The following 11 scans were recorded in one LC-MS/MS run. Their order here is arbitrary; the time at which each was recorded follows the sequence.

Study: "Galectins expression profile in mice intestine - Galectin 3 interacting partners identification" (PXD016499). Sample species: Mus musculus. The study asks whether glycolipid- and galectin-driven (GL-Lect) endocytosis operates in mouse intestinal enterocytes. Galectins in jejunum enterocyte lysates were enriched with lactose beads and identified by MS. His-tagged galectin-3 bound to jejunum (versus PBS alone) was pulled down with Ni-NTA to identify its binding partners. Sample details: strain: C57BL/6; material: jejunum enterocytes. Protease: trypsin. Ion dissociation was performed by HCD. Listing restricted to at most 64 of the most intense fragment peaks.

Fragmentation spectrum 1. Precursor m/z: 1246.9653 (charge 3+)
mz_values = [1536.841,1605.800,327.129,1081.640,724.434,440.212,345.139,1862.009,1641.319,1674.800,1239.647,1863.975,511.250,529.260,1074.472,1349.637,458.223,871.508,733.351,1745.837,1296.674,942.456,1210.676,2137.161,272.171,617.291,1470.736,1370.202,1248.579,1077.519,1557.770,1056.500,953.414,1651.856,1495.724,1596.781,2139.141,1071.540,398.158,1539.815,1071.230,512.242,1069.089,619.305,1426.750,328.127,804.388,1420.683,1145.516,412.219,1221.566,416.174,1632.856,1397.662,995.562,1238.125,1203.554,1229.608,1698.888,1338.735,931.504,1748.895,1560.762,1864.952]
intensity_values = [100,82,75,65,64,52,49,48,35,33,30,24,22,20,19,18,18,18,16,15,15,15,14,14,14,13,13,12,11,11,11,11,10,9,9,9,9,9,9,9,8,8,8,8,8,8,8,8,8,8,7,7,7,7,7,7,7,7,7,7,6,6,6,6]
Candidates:
#1 DQTIAPSSSLFNPEDFKPLDPTQEPIFPPELLR, probability 0.99
Fragment assignments: 724.434 = y6, 871.508 = y7, 1081.640 = y9, 1210.676 = y10, 1338.735 = y11, 1536.841 = y13, 1651.856 = y14, 1862.009 = y16, 931.504 = y16^2, 995.562 = y17^2, 2137.161 = y18, 1069.089 = y18^2, 1239.647 = y21^2, 1296.674 = y22^2, 1370.202 = y23^2, 1426.750 = y24^2, 1605.800 = y28^2, 1641.319 = y29^2, 345.139 = b3, 458.223 = b4, 529.260 = b5, 327.129 = b3-H2O, 440.212 = b4-H2O, 511.250 = b5-H2O, 512.242 = b5-NH3, 1596.781 = b29-NH3^2, 617.291 = PEDFK internal, 619.305 = PSSSLF internal
Recorded at 105.6 min

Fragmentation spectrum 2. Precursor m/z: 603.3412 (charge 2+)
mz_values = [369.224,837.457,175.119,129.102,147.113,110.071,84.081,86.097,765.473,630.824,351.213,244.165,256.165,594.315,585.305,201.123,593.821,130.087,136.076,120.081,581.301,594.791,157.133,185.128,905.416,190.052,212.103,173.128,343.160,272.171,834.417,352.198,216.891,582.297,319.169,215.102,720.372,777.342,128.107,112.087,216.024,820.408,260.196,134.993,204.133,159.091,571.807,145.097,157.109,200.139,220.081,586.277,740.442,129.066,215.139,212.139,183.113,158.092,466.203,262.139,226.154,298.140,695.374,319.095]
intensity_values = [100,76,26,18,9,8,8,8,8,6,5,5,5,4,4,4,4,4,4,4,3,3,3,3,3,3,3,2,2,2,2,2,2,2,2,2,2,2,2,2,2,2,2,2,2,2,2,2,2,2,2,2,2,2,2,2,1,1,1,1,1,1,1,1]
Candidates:
#1 ALAVNPRDPPR, probability 0.95
Fragment assignments: 175.119 = y1, 272.171 = y2, 369.224 = y3, 185.128 = b2, 256.165 = b3, 837.457 = b8, 157.109 = y1-H2O, 158.092 = y1-NH3, 351.213 = y3-H2O, 352.198 = y3-NH3, 720.372 = y6-NH3, 834.417 = y7-NH3, 157.133 = a2, 212.103 = NP internal, 86.097 = immonium L/I, 112.087 = immonium R-NH3
Recorded at 30.0 min

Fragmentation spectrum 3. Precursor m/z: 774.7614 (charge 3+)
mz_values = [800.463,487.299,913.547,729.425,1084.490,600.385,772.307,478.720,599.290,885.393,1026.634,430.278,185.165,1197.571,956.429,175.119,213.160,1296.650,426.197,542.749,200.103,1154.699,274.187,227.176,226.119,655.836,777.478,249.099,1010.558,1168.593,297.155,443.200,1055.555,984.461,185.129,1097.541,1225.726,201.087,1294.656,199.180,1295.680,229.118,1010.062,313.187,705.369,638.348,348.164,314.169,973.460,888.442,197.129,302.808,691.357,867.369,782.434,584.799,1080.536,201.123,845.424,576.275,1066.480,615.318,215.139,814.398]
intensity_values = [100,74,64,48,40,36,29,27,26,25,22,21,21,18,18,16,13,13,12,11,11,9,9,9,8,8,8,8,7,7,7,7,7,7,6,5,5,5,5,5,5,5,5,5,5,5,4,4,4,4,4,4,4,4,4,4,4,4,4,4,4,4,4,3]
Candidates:
#1 VIPGAAEGSSDLAQLLAELGGVVR, probability 0.99
Fragment assignments: 175.119 = y1, 274.187 = y2, 430.278 = y4, 487.299 = y5, 600.385 = y6, 729.425 = y7, 800.463 = y8, 913.547 = y9, 1026.634 = y10, 1154.699 = y11, 1225.726 = y12, 1055.555 = y22^2, 213.160 = b2, 638.348 = b7, 984.461 = b11, 1097.541 = b12, 1168.593 = b13, 1296.650 = b14, 185.165 = a2, 185.129 = LA internal, 199.180 = LL-CO internal, 200.103 = AQ internal, 201.087 = AE internal, 201.123 = DL-CO internal, 226.119 = PGA internal, 227.176 = LL internal, 229.118 = DL internal, 297.155 = PGAA internal, 313.187 = LAQ internal, 314.169 = LAE internal, 426.197 = PGAAE internal
Recorded at 105.8 min

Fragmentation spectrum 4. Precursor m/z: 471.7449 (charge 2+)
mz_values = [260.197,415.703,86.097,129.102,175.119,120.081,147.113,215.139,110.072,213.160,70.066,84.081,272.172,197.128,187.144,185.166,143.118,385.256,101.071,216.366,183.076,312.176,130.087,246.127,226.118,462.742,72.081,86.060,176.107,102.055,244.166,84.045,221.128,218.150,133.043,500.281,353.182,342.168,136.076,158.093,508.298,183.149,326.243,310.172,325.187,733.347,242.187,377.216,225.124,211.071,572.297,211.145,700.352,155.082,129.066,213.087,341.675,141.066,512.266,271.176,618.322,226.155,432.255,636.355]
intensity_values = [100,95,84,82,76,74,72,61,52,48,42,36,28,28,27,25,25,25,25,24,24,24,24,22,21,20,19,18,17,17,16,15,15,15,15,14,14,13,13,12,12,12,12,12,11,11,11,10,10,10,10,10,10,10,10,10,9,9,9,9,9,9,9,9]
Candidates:
#1 EIQLM[+15.9949]HR, probability 0.99
Fragment assignments: 175.119 = y1, 312.176 = y2, 572.297 = y4, 700.352 = y5, 158.093 = y1-NH3, 508.298 = y4-CH4SO, 636.355 = y5-CH4SO, 342.168 = y5-NH3^2, 225.124 = b2-H2O, 353.182 = b3-H2O, 102.055 = a1, 215.139 = a2, 462.742 = prec-H2O^2, 84.045 = immonium E-H2O, 86.097 = immonium L/I, 101.071 = immonium Q, 110.072 = immonium H
Recorded at 23.4 min

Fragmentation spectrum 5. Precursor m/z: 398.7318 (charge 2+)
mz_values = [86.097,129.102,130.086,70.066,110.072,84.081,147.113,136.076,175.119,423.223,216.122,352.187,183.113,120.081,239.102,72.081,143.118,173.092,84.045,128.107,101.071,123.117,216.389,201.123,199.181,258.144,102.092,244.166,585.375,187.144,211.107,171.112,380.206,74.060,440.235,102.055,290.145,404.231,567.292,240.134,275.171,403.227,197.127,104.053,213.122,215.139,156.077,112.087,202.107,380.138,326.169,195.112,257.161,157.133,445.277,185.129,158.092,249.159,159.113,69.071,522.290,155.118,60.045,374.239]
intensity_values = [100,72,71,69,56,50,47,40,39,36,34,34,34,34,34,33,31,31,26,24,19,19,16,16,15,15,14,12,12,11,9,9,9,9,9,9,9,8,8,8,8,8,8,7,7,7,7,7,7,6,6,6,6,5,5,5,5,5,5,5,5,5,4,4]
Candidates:
#1 VPEPVQK, probability 0.95
Fragment assignments: 147.113 = y1, 275.171 = y2, 374.239 = y3, 197.127 = b2, 326.169 = b3, 423.223 = b4, 522.290 = b5, 129.102 = y1-H2O, 130.086 = y1-NH3, 257.161 = y2-H2O, 258.144 = y2-NH3, 70.066 = immonium P, 72.081 = immonium V, 84.045 = immonium E-H2O, 84.081 = immonium K-NH3, 101.071 = immonium Q, 102.055 = immonium E
Recorded at 31.2 min

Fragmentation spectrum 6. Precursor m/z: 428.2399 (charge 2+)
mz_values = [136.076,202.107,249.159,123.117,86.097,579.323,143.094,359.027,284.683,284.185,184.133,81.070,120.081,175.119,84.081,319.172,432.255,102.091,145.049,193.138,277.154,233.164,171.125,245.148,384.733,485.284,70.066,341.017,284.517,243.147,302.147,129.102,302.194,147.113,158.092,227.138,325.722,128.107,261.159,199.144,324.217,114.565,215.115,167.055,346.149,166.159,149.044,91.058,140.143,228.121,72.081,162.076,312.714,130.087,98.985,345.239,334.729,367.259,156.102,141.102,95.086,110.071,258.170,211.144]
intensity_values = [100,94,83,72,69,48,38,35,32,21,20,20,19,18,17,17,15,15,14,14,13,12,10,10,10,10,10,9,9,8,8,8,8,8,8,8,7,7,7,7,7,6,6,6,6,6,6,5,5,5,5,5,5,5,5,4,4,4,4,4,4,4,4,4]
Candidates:
#1 YIFLSGR, probability 0.98
Fragment assignments: 175.119 = y1, 319.172 = y3, 432.255 = y4, 579.323 = y5, 277.154 = b2, 158.092 = y1-NH3, 215.115 = y2-NH3, 302.147 = y3-NH3, 249.159 = a2, 86.097 = immonium L/I, 120.081 = immonium F, 136.076 = immonium Y
Recorded at 53.4 min

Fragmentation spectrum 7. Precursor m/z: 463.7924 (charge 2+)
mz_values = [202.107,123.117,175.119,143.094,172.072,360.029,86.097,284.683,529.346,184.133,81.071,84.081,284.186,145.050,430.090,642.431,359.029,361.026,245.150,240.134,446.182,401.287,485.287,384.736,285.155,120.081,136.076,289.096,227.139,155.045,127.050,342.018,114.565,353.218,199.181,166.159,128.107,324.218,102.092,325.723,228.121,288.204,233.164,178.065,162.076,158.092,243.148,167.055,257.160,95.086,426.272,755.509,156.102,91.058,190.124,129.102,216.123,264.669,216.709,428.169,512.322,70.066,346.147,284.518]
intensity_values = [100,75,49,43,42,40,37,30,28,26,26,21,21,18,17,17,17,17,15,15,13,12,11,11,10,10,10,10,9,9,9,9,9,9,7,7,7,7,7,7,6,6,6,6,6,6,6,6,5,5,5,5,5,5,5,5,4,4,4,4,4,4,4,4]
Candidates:
#1 GNLLQLLR, probability 0.99
Fragment assignments: 175.119 = y1, 288.204 = y2, 401.287 = y3, 529.346 = y4, 642.431 = y5, 755.509 = y6, 172.072 = b2, 285.155 = b3, 158.092 = y1-NH3, 512.322 = y4-NH3, 155.045 = b2-NH3, 257.160 = a3, 86.097 = immonium L/I
Recorded at 71.1 min

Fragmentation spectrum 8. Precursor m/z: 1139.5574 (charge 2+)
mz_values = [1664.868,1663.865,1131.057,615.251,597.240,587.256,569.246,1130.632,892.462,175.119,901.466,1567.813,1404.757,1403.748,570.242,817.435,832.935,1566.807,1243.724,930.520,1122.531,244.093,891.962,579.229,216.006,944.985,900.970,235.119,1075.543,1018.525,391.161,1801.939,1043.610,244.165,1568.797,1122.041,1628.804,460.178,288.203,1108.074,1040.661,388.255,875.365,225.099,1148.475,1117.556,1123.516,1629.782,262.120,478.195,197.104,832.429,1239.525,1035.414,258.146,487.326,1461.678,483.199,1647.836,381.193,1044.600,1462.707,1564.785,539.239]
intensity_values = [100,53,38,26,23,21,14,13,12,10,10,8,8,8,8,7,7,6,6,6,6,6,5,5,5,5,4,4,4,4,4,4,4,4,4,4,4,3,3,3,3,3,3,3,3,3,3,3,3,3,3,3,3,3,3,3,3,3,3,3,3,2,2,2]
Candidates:
#1 ENFSHPYC[+57.0215]LSLLC[+57.0215]QQILR, probability 0.99
Fragment assignments: 175.119 = y1, 288.203 = y2, 817.435 = y6, 930.520 = y7, 1043.610 = y8, 1130.632 = y9, 1243.724 = y10, 1403.748 = y11, 1566.807 = y12, 1663.865 = y13, 832.429 = y13^2, 900.970 = y14^2, 244.093 = b2, 391.161 = b3, 478.195 = b4, 615.251 = b5, 875.365 = b7, 1035.414 = b8, 1148.475 = b9, 1461.678 = b12, 891.962 = y14-H2O^2, 892.462 = y14-NH3^2, 460.178 = b4-H2O, 597.240 = b5-H2O, 587.256 = a5, 1131.057 = prec-NH3^2, 197.104 = SH-CO internal, 225.099 = SH internal, 235.119 = HP internal, 262.120 = NF internal, 1404.757 = y11 iso1, 1567.813 = y12 iso1, 1664.868 = y13 iso1
Recorded at 77.9 min

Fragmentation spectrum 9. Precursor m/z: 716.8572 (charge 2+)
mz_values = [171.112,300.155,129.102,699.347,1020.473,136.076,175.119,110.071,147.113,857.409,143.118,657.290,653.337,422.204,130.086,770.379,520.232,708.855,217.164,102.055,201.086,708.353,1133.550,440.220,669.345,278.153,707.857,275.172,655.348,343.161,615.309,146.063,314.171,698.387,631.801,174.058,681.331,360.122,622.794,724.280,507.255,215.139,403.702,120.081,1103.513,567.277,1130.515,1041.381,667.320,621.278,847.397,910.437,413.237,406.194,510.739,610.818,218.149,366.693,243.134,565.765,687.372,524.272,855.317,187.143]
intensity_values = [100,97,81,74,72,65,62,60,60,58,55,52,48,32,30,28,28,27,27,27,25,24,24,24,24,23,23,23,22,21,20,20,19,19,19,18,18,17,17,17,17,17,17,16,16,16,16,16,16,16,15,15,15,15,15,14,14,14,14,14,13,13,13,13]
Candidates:
#1 VAELYSIHNSGDK, probability 0.99
Fragment assignments: 147.113 = y1, 406.194 = y4, 520.232 = y5, 657.290 = y6, 770.379 = y7, 857.409 = y8, 1020.473 = y9, 510.739 = y9^2, 1133.550 = y10, 567.277 = y10^2, 631.801 = y11^2, 667.320 = y12^2, 171.112 = b2, 300.155 = b3, 413.237 = b4, 129.102 = y1-H2O, 130.086 = y1-NH3, 622.794 = y11-H2O^2, 143.118 = a2, 707.857 = prec-H2O^2, 708.353 = prec-NH3^2, 201.086 = AE internal, 215.139 = EL-CO internal, 243.134 = EL internal, 314.171 = AEL internal, 102.055 = immonium E, 110.071 = immonium H, 136.076 = immonium Y, 708.855 = prec-NH3^2 iso1
Recorded at 34.0 min

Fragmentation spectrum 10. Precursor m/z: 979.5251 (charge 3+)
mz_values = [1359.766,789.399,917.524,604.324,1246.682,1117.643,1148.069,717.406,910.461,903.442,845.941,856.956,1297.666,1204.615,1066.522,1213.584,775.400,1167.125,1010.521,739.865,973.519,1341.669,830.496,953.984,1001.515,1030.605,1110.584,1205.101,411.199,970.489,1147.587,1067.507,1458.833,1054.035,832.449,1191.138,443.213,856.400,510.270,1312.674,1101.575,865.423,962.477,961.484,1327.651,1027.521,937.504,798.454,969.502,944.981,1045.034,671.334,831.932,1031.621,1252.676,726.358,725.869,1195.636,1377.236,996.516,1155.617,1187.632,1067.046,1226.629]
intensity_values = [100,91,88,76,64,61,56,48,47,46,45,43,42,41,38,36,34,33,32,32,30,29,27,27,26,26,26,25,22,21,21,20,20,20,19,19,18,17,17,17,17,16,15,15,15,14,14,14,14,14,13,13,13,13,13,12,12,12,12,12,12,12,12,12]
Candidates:
#1 ALEELAEGRKEDHVLESLSLLGLVC[+57.0215]R, probability 0.99
Fragment assignments: 604.324 = y5, 717.406 = y6, 830.496 = y7, 917.524 = y8, 1030.605 = y9, 1117.643 = y10, 1246.682 = y11, 1359.766 = y12, 1458.833 = y13, 798.454 = y14^2, 1155.617 = y20^2, 1191.138 = y21^2, 443.213 = b4, 969.502 = b9, 1226.629 = b11, 1341.669 = b12, 671.334 = b12^2, 739.865 = b13^2, 789.399 = b14^2, 845.941 = b15^2, 910.461 = b16^2, 953.984 = b17^2, 1010.521 = b18^2, 1054.035 = b19^2, 1110.584 = b20^2, 1167.125 = b21^2, 1195.636 = b22^2, 944.981 = b17-H2O^2, 1001.515 = b18-H2O^2, 1045.034 = b19-H2O^2, 1101.575 = b20-H2O^2, 973.519 = prec-H2O^3
Recorded at 81.7 min

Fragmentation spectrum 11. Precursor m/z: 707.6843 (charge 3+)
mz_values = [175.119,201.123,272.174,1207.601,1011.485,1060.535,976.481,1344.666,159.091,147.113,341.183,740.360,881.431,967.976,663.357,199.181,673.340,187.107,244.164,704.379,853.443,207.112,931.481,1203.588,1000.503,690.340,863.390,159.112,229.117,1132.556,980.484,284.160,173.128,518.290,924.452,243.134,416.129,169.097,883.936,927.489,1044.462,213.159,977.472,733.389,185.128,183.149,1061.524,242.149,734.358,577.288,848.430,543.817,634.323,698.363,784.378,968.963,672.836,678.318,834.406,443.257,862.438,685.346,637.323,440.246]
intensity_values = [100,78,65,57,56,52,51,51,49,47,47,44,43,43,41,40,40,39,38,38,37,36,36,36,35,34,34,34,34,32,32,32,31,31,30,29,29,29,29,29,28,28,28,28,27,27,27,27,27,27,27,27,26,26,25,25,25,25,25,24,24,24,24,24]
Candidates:
#1 VSSFENLHFENLWETLR, probability 0.99
Fragment assignments: 175.119 = y1, 518.290 = y4, 704.379 = y5, 931.481 = y7, 1060.535 = y8, 1207.601 = y9, 1344.666 = y10, 672.836 = y10^2, 924.452 = y14^2, 967.976 = y15^2, 1011.485 = y16^2, 187.107 = b2, 169.097 = b2-H2O, 1044.462 = b9-NH3, 159.112 = a2, 159.091 = immonium W, 673.340 = y10^2 iso1
Recorded at 86.2 min